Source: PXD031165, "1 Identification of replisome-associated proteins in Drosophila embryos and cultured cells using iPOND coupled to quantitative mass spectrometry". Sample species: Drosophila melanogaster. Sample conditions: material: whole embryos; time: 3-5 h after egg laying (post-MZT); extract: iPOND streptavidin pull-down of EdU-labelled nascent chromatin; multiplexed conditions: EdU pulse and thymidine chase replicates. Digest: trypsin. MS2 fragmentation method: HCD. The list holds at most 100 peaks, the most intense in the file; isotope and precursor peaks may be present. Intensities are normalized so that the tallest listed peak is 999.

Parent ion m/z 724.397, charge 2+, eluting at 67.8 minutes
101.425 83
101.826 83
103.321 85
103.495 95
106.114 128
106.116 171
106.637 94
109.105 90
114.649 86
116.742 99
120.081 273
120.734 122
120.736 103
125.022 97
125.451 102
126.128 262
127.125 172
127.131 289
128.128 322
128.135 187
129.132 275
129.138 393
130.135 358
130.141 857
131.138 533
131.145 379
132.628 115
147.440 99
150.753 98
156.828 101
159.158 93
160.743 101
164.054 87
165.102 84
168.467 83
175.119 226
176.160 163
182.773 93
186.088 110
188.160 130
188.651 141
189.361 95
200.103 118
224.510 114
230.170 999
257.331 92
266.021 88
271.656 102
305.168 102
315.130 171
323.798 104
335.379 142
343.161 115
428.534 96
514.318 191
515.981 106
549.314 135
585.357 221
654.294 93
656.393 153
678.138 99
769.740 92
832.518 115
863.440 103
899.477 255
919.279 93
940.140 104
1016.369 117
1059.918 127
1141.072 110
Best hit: (tmt)-VGGAAAQDVFQR
How sure: fairly high
Alternative assignments: none
Mods: a TMT 6/10/11-plex tag on the N-terminus; Chemical formula: C60[13C]4H103N18[15N]O19; Monoisotopic mass: 1446.7782 Da; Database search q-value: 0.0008; Source protein: Protein chiffon (chif, Q9NK54)
Ions assigned:
F immonium	120.081
tag reporter	126.128
tag reporter	127.125
tag reporter	127.131
tag reporter	128.128
tag reporter	128.135
tag reporter	129.132
tag reporter	129.138
tag reporter	130.135
tag reporter	130.141
tag reporter	131.138
tag reporter	131.145
y1+	175.119
tag ion	230.170
b4+	514.318
y4+	549.314
b5+	585.357
b6+	656.393
y7+	863.440
b8+	899.477